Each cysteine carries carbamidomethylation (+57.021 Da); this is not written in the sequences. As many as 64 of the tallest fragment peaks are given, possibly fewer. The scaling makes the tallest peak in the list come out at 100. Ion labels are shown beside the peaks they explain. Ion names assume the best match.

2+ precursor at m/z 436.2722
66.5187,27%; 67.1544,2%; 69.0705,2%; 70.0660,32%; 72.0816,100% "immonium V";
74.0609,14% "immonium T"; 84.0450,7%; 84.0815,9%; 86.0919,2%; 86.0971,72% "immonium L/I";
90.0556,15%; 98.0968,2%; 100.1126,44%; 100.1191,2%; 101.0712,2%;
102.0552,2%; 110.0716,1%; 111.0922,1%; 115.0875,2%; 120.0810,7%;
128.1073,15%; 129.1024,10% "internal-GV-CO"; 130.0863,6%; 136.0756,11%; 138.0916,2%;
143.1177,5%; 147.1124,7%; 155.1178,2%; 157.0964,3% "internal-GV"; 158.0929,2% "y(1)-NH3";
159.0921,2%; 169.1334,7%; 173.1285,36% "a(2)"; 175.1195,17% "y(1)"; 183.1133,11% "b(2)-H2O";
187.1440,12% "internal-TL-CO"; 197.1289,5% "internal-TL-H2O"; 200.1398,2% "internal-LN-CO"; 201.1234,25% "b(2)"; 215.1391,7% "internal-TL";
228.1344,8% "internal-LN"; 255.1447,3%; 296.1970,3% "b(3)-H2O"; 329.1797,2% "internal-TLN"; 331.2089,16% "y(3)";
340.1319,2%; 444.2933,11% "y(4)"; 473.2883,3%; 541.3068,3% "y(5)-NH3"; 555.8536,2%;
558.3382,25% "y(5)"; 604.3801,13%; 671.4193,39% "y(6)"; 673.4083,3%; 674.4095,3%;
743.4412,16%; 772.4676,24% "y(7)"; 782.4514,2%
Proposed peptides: {"VTLNLGVR": "99%"}
PTMs: none
Formula: C38H70N12O11
Theoretical neutral mass: 870.5287 Da
Explained intensity: 63%
Order not fixed by the main ion series: G6-V7

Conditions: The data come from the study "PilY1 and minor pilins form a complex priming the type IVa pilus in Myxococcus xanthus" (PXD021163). The sample analysed here came from Myxococcus xanthus DK 1622. Conditions of this sample: strain: DK1622 derivative. Proteolysis was carried out with trypsin. Run on Q Exactive.